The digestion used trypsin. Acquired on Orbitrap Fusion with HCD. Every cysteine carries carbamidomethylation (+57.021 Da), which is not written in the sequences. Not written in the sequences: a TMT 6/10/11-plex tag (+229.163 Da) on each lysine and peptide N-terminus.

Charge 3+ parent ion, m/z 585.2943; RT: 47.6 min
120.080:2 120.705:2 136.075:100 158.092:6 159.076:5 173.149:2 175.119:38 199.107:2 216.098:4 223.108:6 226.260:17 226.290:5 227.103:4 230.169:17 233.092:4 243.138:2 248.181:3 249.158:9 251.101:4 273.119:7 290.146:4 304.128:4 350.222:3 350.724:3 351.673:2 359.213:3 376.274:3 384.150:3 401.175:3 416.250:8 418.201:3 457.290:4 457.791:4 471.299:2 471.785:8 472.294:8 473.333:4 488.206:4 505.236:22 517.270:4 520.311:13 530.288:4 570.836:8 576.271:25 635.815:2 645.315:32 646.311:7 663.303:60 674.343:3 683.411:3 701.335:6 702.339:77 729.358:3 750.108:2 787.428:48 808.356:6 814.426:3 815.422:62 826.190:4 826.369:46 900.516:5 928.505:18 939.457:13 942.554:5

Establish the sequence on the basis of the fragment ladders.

With m/z 585.2943 and charge 3+, the precursor has a neutral mass of 1752.861 Da.

y series read C-terminus first; origin at water plus a proton (19.018):
y1 175.119: +156.101 = R
y2 290.146: +115.027 = D
y3 418.201: +128.055 = Q
y4 505.236: +87.035 = S
y5 576.271: +71.035 = A
y6 663.303: +87.032 = S
y7 826.369: +163.066 = Y
y8 939.457: +113.088 = L/I
The last y ion falls 814.41 short of MH+, which corresponds to a gap, left open

b series, reading in from the N-terminus, initial value a proton (1.007):
b1 416.250: +415.243 = W with the terminal +229.16
b? 530.288: +114.038 = maybe N, or G + G
b? 645.315: +115.027 = D
b? 702.339: +57.024 = G
b? 815.422: +113.083 = L/I
b? 928.505: +113.083 = L/I

From these steps alone: W[114.038 Da]DGLLYSASQDR. L = Leu or Ile.

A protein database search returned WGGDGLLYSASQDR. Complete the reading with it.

114.038: GG, 114.043 by calculation
Whole peptide: calculated 1752.863 Da, measured 1752.861.

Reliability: 99%
Fragment ions: {"y1+": 175.119, "y2+": 290.146, "y3+": 418.201, "y4+": 505.236, "y5+": 576.271, "y6+": 663.303, "y7+": 826.369, "y8+": 939.457, "b1+": 416.250, "b3+": 530.288, "b4+": 645.315, "b5+": 702.339, "b6+": 815.422, "b7+": 928.505, "y1-NH3+": 158.092, "y2-NH3+": 273.119, "y3-NH3+": 401.175, "y4-NH3+": 488.206, "y7-H2O+": 808.356, "a5+": 674.343, "a6+": 787.428, "a7+": 900.516, "int. SA": 159.076, "int. SQ": 216.098, "int. YS-CO": 223.108, "int. YS-H2O": 233.092, "int. YS": 251.101, "immonium Y": 136.075, "tag ion": 230.169}